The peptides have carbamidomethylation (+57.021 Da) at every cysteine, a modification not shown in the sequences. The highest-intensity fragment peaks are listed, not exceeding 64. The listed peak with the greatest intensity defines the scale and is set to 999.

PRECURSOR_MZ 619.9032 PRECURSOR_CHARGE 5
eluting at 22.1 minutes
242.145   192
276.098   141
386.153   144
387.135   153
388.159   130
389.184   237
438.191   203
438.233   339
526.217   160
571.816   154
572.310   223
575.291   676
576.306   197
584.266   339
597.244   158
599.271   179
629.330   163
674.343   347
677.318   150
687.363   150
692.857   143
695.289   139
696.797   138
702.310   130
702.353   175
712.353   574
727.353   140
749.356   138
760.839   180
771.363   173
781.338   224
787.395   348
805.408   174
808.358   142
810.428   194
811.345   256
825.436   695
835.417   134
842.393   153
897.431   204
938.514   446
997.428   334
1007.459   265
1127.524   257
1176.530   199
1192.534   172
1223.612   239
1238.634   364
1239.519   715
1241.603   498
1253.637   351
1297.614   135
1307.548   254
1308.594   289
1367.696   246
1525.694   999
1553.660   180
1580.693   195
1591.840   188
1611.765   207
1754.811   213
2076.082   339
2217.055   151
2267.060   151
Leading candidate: LQM[Oxidation]QIGSHEHFNSWNQGFIIHHYAGK
Certainty: fairly high
Other contenders: n/a
Modified residues: oxidation on M3
Molecular formula: C140H199N41O38S
Calculated monoisotopic mass: 3094.4620 Da
Precursor error: +5.7 ppm
Bonds covered: 11 of 25
From protein: Unconventional myosin-Ie (Myo1e, E9Q634)
Organism: Mus musculus
Neutral mass: 3094.480 Da
Annotation: 242.145 -> b2; 388.159 -> internal NSW; 389.184 -> b3; 438.233 -> y4; 571.816 -> y10^2; 575.291 -> y5; 687.363 -> b6; 692.857 -> y12^2; 712.353 -> y6; 825.436 -> y7; 938.514 -> y8; 997.428 -> b17-NH3^2; 1127.524 -> b19-NH3^2; 1253.637 -> y11-NH3; 1367.696 -> y12-NH3; 1525.694 -> b13; 1754.811 -> y15-NH3

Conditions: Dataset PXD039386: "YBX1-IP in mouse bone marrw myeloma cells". Species sampled: Mus musculus. Peptides were produced with trypsin as the protease. Tandem mass spectra were obtained on Q Exactive HF by means of CID fragmentation.